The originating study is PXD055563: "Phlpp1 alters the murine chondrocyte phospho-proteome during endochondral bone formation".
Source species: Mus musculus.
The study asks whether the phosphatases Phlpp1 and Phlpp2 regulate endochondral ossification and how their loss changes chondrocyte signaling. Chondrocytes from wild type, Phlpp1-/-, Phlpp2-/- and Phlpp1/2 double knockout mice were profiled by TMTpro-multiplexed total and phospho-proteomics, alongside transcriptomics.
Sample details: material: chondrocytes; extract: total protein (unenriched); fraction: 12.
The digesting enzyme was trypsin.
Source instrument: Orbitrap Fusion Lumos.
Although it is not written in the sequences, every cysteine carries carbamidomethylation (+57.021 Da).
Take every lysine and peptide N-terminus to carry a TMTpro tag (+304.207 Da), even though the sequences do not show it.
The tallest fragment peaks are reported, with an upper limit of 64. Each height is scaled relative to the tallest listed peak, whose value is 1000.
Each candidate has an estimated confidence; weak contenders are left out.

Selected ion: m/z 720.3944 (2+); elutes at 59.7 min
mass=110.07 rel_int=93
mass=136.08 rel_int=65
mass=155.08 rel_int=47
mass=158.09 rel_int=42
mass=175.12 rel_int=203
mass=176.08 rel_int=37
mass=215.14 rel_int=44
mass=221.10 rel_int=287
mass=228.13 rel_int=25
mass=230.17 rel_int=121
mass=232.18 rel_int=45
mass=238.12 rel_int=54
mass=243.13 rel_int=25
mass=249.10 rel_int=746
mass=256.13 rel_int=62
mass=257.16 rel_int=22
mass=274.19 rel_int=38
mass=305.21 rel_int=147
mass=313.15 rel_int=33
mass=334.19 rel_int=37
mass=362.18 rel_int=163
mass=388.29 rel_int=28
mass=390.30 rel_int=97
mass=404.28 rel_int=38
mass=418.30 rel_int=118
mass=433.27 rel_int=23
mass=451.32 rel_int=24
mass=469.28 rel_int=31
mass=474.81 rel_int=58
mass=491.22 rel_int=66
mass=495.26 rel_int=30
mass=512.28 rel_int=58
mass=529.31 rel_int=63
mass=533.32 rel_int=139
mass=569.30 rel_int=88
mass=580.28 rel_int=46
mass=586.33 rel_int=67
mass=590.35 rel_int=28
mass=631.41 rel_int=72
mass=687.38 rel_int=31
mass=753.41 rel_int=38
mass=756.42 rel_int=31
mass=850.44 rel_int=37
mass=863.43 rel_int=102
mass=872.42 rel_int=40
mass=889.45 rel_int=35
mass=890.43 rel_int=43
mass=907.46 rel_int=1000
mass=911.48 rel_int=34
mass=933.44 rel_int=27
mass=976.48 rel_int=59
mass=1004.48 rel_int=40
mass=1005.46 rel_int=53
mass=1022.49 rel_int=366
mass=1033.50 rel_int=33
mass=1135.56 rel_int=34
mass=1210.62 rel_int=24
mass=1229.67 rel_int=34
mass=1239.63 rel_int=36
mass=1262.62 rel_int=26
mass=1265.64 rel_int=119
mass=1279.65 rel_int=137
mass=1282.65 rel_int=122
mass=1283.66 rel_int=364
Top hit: IN[Deamidated]GYTGPGTVR, probability 99%
PTMs: deamidation on N2
Molecular formula: C57[13C]7H103N15[15N]2O20
Calculated mass: 1438.7741 Da
Intensity explained: 49%
Cleavages seen: 8 of 10
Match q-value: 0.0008
Organism: Mus musculus
Peak identities: 175.12 y1 | 274.19 y2 | 529.31 y5 | 586.33 y6 | 687.38 y7 | 850.44 y8 | 907.46 y9 | 1022.49 y10 | 418.30 b1 | 533.32 b2 | 590.35 b3 | 753.41 b4 | 911.48 b6 | 158.09 y1-NH3 | 257.16 y2-NH3 | 512.28 y5-NH3 | 569.30 y6-NH3 | 889.45 y9-H2O | 890.43 y9-NH3 | 1004.48 y10-H2O | 1005.46 y10-NH3 | 390.30 a1 | 155.08 int GP | 238.12 int TGP-H2O | 256.13 int TGP | 313.15 int TGPG | 136.08 Y immonium | 305.21 intact tag